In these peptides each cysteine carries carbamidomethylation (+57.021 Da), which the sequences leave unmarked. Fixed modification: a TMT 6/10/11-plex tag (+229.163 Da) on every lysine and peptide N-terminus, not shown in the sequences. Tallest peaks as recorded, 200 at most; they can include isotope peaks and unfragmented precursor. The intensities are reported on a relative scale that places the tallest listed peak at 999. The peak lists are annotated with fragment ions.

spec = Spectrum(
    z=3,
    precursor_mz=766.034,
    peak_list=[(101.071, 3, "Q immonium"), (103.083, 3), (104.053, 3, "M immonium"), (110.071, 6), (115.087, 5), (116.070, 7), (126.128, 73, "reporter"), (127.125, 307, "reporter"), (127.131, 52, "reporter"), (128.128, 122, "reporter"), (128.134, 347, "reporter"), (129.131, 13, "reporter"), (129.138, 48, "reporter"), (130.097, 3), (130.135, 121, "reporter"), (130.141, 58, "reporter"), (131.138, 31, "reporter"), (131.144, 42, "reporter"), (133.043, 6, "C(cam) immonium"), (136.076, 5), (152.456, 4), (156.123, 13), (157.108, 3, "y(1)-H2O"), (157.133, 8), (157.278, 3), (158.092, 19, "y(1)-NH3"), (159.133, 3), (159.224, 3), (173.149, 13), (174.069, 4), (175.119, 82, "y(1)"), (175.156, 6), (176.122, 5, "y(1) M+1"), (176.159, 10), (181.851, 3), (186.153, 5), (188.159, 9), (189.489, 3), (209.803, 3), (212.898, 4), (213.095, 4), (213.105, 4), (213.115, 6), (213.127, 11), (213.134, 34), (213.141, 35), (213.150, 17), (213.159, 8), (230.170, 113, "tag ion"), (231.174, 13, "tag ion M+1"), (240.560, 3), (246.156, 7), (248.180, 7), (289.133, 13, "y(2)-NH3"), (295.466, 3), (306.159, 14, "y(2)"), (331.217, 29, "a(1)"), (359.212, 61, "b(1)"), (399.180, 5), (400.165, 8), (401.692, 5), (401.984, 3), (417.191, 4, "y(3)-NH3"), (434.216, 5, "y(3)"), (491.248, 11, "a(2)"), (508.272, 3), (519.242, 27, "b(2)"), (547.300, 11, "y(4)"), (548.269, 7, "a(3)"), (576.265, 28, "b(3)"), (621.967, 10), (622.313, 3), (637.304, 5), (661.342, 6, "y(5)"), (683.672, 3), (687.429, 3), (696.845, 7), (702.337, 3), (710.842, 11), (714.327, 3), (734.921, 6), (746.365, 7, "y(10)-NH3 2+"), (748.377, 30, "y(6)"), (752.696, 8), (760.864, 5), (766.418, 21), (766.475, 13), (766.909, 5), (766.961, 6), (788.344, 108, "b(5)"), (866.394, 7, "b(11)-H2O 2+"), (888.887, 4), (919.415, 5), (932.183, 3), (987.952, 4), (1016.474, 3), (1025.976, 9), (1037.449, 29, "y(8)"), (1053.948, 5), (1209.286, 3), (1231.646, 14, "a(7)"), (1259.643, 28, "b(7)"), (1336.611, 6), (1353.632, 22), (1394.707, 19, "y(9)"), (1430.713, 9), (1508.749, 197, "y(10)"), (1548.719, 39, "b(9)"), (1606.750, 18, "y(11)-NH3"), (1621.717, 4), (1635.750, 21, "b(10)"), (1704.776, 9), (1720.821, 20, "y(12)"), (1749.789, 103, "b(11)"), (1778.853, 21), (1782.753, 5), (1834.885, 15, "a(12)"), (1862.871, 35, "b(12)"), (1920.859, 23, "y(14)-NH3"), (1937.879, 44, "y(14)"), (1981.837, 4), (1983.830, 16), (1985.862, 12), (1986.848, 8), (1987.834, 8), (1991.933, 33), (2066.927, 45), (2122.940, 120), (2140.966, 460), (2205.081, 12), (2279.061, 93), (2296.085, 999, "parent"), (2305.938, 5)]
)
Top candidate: ECGPDNKCESNLQMR
Reliability: 99%
Mods: only the fixed ones
Chemical formula: C86[13C]8H156N26[15N]2O32S3
Calculated mass: 2295.0812 Da
Share of listed intensity explained: 72%
Backbone bonds with an ion: 12 of 14
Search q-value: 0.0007
Protein: Integrin alpha-3 (ITGA3, P26006)
Taxon: Homo sapiens
Observed mass: 2295.080 Da
Residues the ladder does not order: P4-D5, C8-E9

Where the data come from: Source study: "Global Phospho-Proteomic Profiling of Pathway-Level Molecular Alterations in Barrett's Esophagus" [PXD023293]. Organism of origin: Homo sapiens. Sample details: material: esophageal biopsy; multiplexed: Barrett's esophagus, paired adjacent normal and non-Barrett's control biopsies. The digest was prepared with trypsin. Instrument: Q Exactive HF-X. Charge deconvolution was applied to those fragments whose charge was readable.